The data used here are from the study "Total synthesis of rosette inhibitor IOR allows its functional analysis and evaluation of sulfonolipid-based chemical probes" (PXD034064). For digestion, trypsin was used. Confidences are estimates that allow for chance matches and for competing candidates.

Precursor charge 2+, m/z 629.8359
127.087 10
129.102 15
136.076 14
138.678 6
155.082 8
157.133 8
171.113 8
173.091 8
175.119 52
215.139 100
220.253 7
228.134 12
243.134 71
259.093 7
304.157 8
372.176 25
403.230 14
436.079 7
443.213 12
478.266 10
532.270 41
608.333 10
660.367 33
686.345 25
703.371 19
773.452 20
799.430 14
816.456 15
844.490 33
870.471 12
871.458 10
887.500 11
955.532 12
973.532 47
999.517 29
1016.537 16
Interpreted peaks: 175.119 is y1 +R; 403.230 is y3 +VE; 532.270 is y4 +E; 703.371 is y5 +K[Carbamyl]; 816.456 is y6 +L; 887.500 is y7 +A; 1016.537 is y8 +E; 243.134 is b2 +LE; 372.176 is b3 +E; 443.213 is b4 +A; 686.345 is y5-NH3; 799.430 is y6-NH3; 870.471 is y7-NH3; 999.517 is y8-NH3; 215.139 is a2; 259.093 is internal EE
Assignment: LEEALK[Carbamyl]EVER (90%)
Elemental formula: C53H91N15O20
Calculated mass: 1257.6565 Da
Intensity explained: 62%
Bonds covered: 7 of 9
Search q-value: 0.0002
Protein's organism: Salpingoeca rosetta
Neutral mass: 1257.657 Da